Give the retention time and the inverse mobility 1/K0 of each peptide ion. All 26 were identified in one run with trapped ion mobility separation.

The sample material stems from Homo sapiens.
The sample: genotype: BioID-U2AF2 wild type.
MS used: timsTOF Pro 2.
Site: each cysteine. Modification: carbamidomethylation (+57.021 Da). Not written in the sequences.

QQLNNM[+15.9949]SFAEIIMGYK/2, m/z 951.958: 85.2 min, 1/K0 1.152
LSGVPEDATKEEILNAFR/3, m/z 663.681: 75.1 min, 1/K0 0.957
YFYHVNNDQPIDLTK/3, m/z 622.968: 60.2 min, 1/K0 0.873
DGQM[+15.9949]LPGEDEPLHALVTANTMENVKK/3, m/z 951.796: 71.4 min, 1/K0 1.147
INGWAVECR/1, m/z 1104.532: 47.1 min, 1/K0 1.422
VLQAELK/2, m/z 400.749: 39.5 min, 1/K0 0.811
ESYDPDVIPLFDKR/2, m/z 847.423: 74.5 min, 1/K0 1.092
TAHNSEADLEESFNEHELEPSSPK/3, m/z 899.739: 56.9 min, 1/K0 1.110
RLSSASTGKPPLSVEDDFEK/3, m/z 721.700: 52.4 min, 1/K0 0.947
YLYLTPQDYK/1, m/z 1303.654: 62.0 min, 1/K0 1.422
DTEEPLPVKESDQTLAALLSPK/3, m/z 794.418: 90.5 min, 1/K0 1.054
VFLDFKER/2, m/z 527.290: 60.1 min, 1/K0 0.911
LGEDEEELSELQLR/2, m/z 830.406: 70.9 min, 1/K0 1.055
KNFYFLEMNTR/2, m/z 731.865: 63.7 min, 1/K0 1.047
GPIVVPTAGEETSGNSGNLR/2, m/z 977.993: 57.4 min, 1/K0 1.149
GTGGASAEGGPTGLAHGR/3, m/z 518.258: 29.1 min, 1/K0 0.837
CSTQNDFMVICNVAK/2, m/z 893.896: 68.9 min, 1/K0 1.106
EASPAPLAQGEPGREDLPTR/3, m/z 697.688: 52.1 min, 1/K0 0.957
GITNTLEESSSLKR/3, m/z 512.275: 46.8 min, 1/K0 0.839
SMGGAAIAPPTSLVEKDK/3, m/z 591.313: 58.4 min, 1/K0 0.915
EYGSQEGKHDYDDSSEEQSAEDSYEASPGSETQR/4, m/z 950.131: 41.8 min, 1/K0 0.904
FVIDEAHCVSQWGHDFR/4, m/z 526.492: 67.8 min, 1/K0 0.867
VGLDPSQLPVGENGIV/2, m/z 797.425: 89.1 min, 1/K0 1.055
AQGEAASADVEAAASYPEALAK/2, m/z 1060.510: 68.3 min, 1/K0 1.226
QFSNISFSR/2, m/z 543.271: 53.6 min, 1/K0 0.898
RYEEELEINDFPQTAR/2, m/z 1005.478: 61.3 min, 1/K0 1.168